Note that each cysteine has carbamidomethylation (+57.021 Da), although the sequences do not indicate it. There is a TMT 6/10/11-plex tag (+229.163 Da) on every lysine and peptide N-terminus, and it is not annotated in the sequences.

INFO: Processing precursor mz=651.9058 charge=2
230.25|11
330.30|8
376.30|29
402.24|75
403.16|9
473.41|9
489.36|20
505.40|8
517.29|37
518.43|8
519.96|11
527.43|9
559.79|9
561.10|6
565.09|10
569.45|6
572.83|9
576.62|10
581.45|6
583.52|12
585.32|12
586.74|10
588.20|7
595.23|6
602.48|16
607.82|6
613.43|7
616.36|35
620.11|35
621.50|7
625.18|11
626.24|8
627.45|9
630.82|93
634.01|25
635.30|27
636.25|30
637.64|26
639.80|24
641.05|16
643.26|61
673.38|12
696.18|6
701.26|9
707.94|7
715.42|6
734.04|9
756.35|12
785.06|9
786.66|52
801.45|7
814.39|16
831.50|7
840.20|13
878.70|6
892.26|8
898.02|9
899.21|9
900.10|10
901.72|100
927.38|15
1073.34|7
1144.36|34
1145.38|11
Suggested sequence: DGDLALLK [confident, 98%]
Formula: C53[13C]8H105N11[15N]2O17
Calculated monoisotopic mass: 1301.7960 Da
Explained intensity: 40%
Bonds covered: 6 of 7
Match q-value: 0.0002
Protein: Isoform 3 of Formin-1 (FMN1, Q68DA7-3)
Position in protein: 302-309
Organism: Homo sapiens
Precursor neutral mass: 1301.797 Da
What each peak is:
mz,ion
376.30,y1+ +K
602.48,y3+ +LL
673.38,y4+ +A
786.66,y5+ +L
901.72,y6+ +D
402.24,b2+ +DG
517.29,b3+ +D
701.26,b5+ +LA
814.39,b6+ +L
927.38,b7+ +L
489.36,y2+ or a3+
643.26,precursor-H2O++
403.16,b2+ isotope
518.43,b3+ isotope

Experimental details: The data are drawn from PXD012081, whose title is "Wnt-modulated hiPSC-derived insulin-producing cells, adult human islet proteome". This sample is of Homo sapiens origin. Recorded for this sample: run type: fraction series; material: hiPSC-derived pancreatic endocrine cells and adult pancreatic islets (mixed in TMT pool); extract: basic pH reversed-phase peptide fraction. Protein cleavage by trypsin. Instrument: Orbitrap Fusion (fragmentation by CID). MS2 resolution: low (0.5 m/z tolerance).